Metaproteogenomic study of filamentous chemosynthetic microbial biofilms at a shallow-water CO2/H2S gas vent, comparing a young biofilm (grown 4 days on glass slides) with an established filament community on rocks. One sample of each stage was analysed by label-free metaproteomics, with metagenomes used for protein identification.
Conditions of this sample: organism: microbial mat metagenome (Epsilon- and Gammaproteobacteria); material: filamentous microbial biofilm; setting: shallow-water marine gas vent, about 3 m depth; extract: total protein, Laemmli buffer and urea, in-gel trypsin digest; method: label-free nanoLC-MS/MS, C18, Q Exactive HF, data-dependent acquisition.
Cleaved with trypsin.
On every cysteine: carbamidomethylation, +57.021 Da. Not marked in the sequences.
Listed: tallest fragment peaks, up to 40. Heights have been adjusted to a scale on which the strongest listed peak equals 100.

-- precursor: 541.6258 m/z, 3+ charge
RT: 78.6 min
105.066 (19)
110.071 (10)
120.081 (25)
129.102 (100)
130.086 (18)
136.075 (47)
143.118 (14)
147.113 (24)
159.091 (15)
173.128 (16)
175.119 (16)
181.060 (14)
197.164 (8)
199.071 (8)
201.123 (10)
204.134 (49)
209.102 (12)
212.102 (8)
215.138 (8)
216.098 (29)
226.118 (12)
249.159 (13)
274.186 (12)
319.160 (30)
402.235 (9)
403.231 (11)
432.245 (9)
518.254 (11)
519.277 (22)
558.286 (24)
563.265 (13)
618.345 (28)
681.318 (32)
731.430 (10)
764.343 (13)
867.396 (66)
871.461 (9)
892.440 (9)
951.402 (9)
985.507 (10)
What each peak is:
129.102	y1-H2O
130.086	y1-NH3
136.075	immonium Y
147.113	y1
204.134	y2
319.160	y3
432.245	y4
519.277	y5
618.345	y6
731.430	y7
764.343	b6
892.440	b7
First choice: KIEYDDKIVSLN(deam)GK
Probability correct: 0.99
Formula: C72H119N17O25
Precursor mass error: -0.5 ppm
Backbone bonds with an ion: 8 of 13
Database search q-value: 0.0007